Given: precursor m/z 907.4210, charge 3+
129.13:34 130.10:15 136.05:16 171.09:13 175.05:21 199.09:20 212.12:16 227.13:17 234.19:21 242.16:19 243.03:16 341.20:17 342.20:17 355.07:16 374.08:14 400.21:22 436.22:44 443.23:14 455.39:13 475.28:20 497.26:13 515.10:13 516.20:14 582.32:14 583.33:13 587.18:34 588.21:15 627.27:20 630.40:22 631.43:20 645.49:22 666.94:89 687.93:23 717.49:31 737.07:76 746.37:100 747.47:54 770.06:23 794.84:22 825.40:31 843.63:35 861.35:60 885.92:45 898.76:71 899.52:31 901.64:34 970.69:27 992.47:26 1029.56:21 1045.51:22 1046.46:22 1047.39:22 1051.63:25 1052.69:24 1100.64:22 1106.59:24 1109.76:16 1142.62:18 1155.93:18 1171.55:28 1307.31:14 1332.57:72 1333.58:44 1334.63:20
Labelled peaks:
234.19 → y(2)+ +SK
436.22 → y(4)+ +SD
746.37 → y(7)+ +PNV
861.35 → y(8)+ +D
992.47 → y(9)+ +M
1106.59 → y(10)+ +N
1332.57 → y(12)+ +PE
666.94 → y(12)++
717.49 → y(13)++ +T
400.21 → b(4)+
627.27 → b(6)+ +NL
129.13 → y(1)-H2O+
497.26 → b(5)-NH3+
825.40 → b(8)-NH3+
1029.56 → b(10)-NH3+
901.64 → parent-H2O+++
747.47 → y(7)+ M+1
1333.58 → y(12)+ M+1
Rank 1: AAQENLNTFGLQTPENMDPNVSDSK [0.99]
Modifications: none
Chemical formula: C113H178N32O44S
Monoisotopic mass: 2719.2395 Da
Precursor error: +0.6 ppm
Share of listed intensity explained: 42%
Cleavages seen: 10 of 24
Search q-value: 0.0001
Protein: Probable JmjC domain-containing histone demethylation protein 2C (Jmjd1c, Q69ZK6)

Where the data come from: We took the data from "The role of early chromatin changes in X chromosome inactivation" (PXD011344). Species of origin: Mus musculus. The digesting enzyme was trypsin. Tandem mass spectra were obtained on Orbitrap Fusion by means of HCD fragmentation. Fragment tolerance: 0.5 m/z.